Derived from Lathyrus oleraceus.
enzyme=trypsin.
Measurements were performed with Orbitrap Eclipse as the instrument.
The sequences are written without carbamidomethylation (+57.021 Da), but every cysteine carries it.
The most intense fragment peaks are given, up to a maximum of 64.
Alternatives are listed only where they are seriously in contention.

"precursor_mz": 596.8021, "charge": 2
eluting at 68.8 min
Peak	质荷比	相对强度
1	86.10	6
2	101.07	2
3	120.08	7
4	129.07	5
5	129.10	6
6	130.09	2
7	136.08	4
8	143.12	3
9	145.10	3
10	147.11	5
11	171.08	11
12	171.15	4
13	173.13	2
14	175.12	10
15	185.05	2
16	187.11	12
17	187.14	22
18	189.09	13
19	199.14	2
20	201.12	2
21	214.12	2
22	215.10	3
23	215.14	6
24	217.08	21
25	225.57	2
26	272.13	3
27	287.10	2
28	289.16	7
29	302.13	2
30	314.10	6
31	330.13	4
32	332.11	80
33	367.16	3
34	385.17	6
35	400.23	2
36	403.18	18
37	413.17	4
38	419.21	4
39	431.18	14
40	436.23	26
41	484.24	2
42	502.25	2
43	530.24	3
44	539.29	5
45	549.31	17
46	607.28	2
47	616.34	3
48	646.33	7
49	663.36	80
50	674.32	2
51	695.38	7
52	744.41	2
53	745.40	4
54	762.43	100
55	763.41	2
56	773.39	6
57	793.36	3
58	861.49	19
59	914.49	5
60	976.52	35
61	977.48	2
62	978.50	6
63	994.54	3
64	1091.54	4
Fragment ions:
immonium L/I: 86.10
immonium F: 120.08
int(VV-CO): 171.15
y1: 175.12
int(DV-CO): 187.11
a2: 189.09
int(VV): 199.14
int(VN): 214.12
int(DV): 215.10
b2: 217.08
y2-NH3: 272.13
y2: 289.16
b3-H2O: 314.10
int(DDV): 330.13
b3: 332.11
a4: 403.18
b4-H2O: 413.17
y3-NH3: 419.21
b4: 431.18
y3: 436.23
b5: 530.24
y4: 549.31
y5-NH3: 646.33
y5: 663.36
y6-NH3: 745.40
y6: 762.43
y7: 861.49
y8: 976.52
y9: 1091.54
Possible identities:
* TDDVVNIFNR - 99%
Modified residues: none | Elemental formula: C51H81N15O18 | Theoretical neutral mass: 1191.5884 Da | Error: +1.0 ppm | Share of listed intensity explained: 78% | Bonds covered: 9 of 9 | Source protein: Pentatricopeptide repeat-containing protein (KIW84_014756, A0A9D5BNI2) | Taxon: Pisum sativum